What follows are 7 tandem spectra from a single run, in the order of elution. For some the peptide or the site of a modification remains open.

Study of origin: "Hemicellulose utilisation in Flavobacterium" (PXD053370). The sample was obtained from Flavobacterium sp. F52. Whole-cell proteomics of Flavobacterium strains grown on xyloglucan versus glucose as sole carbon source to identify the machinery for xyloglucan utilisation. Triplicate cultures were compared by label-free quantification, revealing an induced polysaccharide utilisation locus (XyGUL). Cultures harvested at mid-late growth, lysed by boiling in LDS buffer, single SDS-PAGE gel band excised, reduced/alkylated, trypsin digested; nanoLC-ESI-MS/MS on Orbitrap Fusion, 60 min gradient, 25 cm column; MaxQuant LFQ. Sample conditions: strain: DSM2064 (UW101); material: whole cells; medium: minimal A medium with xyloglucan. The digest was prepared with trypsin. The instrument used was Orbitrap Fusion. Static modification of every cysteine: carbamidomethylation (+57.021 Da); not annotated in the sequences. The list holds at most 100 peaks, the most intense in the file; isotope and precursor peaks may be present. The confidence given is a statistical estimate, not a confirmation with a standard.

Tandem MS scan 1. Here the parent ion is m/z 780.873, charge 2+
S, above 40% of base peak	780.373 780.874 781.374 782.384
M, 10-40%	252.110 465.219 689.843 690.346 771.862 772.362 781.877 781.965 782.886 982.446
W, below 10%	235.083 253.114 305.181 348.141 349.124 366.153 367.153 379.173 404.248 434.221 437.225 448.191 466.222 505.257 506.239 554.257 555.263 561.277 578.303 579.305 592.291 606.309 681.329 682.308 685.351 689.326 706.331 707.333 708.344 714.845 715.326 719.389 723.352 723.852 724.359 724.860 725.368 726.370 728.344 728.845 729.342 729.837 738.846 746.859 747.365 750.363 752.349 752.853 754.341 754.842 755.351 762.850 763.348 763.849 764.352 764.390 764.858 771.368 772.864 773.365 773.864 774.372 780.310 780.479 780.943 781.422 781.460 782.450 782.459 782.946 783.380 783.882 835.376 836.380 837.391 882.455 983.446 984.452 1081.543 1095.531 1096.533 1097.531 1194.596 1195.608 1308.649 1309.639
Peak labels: 305.18 (y3), 434.22 (y4), 505.26 (y5), 592.29 (y6), 706.33 (y7), 835.38 (y8), 982.45 (y9), 1095.53 (y10), 1194.60 (y11), 1308.65 (y12), 723.35 (y13(2+)), 252.11 (b2), 366.15 (b3), 465.22 (b4), 578.30 (b5), 714.85 (y13-17(2+)), 235.08 (b2-17), 348.14 (b3-18), 349.12 (b3-17), 448.19 (b4-17), 561.28 (b5-17), 437.23 (a4), 771.37 (p-18(2+)), 771.86 (p-17(2+)), 780.37 (p(2+)), 253.11 (b2 iso1), 367.15 (b3 iso1), 466.22 (b4 iso1), 579.31 (b5 iso1), 707.33 (y7 iso1), 723.85 (y13(2+) iso1), 724.36 (y13(2+) iso2), 724.86 (y13(2+) iso3), 772.36 (p-17(2+) iso1), 772.86 (p-17(2+) iso2), 773.37 (p-17(2+) iso3), 780.87 (p(2+) iso1), 781.37 (p(2+) iso2), 781.88 (p(2+) iso3), 836.38 (y8 iso1), 837.39 (y8 iso2), 983.45 (y9 iso1), 984.45 (y9 iso2), 1096.53 (y10 iso1), 1097.53 (y10 iso2), 1195.61 (y11 iso1)
Candidate: NHNVIFENSAEASK isolated at M+1
Probability correct: 0.90
Alternatives: none

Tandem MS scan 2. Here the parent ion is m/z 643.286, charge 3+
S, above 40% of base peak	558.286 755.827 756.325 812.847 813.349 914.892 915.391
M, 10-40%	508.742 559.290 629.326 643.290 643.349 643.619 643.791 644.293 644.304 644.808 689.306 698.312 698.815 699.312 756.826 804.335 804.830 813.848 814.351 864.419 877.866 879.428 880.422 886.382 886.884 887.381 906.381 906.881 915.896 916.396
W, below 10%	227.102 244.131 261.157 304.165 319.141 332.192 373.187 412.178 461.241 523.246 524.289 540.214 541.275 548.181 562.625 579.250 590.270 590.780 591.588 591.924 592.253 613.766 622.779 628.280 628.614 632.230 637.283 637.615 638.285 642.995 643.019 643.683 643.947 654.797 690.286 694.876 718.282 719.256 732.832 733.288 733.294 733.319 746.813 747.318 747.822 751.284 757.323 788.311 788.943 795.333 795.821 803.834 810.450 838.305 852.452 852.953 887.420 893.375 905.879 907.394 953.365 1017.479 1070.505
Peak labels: none made
Candidate: unidentified

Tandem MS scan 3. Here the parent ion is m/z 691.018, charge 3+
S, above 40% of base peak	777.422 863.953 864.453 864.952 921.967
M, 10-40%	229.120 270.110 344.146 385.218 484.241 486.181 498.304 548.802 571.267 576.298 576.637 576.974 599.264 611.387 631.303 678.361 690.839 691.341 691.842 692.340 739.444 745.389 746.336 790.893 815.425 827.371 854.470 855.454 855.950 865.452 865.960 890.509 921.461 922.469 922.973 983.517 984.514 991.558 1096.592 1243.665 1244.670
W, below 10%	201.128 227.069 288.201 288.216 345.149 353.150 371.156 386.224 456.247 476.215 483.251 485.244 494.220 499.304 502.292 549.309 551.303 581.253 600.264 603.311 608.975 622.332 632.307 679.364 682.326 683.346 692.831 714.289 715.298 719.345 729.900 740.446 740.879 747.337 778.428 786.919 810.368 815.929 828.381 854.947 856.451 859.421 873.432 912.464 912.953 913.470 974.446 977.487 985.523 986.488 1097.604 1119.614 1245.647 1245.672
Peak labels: none made
Candidate: no peptide assigned
Seems to contain ions of: VEDPGDTLFLEDQLIHTK (3+), giving 229.12 (b2), 344.15 (b3), 385.22 (y3), 498.30 (y4), 611.39 (y5), 714.29 (b7), 739.44 (y6), 854.47 (y7), 974.45 (b9), 983.52 (y8), 1243.67 (y10)

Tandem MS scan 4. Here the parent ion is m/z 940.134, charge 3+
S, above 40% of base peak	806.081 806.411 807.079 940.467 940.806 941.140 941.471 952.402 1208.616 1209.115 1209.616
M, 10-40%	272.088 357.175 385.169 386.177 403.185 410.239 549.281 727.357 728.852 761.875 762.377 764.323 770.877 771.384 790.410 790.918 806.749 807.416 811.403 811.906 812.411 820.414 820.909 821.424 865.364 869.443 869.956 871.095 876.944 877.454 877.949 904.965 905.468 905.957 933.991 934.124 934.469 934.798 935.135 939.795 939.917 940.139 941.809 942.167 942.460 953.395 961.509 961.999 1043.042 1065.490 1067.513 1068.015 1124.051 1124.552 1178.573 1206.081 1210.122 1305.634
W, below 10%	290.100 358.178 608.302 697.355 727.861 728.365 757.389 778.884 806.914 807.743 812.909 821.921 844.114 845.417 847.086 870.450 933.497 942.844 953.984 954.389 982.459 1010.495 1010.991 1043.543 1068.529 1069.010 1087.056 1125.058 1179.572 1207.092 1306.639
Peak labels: none made
Candidate: not identified
Seems to contain ions of: TPDKIQDAIDLGADSVIISTDDQQMK (3+), giving 764.32 (y6), 869.44 (b8), 952.40 (y8), 1065.49 (y9), 1178.57 (y10)

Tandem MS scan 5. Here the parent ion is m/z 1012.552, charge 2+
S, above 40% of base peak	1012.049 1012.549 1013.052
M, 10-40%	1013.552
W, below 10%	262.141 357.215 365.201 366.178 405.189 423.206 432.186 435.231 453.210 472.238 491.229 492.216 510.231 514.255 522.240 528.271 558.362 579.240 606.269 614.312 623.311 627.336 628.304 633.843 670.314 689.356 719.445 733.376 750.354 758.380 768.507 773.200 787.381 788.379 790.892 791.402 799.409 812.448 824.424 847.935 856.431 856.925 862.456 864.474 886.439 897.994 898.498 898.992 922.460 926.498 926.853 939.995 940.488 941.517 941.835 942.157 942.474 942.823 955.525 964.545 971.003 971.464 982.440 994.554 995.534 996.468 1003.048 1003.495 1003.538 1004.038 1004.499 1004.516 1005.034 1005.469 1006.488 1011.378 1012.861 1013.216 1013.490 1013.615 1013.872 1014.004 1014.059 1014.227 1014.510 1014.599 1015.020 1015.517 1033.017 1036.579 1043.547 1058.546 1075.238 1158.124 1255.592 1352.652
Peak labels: none made
Candidate: unassigned
Seems to contain ions of: DLHSGLYGGAVANPINILAK (2+), giving 366.18 (b3), 453.21 (b4), 510.23 (b5), 558.36 (y5), 623.31 (b6), 971.46 (b10), 1352.65 (b14)

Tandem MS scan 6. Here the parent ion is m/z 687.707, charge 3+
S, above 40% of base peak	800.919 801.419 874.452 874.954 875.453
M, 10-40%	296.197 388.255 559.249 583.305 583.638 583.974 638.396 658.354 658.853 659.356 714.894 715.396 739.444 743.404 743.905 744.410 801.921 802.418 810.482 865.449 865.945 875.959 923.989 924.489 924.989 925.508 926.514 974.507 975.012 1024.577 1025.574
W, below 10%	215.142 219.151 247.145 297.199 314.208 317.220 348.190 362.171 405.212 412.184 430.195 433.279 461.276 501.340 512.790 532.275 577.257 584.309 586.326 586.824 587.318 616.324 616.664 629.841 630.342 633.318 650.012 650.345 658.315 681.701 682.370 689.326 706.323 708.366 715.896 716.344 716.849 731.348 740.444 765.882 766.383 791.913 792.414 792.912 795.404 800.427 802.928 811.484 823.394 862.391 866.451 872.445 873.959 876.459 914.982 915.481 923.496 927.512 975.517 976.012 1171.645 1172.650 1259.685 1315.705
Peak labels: none made
Candidate: none found
Seems to contain ions of: ITVFNGLGSFVDATHIAVAK (3+), giving 314.21 (b3), 317.22 (y3), 388.26 (y4), 461.28 (b4), 501.34 (y5), 638.40 (y6), 739.44 (y7), 810.48 (y8), 925.51 (y9), 1024.58 (y10), 1171.65 (y11), 1315.71 (y13)

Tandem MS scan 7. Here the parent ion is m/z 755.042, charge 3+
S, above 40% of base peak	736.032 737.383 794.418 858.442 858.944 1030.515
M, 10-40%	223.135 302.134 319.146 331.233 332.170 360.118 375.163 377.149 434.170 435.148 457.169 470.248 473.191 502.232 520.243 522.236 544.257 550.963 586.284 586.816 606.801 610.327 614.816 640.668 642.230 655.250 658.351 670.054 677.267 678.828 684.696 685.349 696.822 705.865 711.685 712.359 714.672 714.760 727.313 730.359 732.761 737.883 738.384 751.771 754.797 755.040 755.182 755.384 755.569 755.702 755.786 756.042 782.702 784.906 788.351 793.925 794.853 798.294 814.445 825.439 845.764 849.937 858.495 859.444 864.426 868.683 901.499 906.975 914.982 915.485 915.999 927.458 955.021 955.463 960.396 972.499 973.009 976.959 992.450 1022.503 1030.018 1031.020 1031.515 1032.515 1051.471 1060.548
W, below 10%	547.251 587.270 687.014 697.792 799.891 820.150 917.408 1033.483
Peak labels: none made
Candidate: no confident match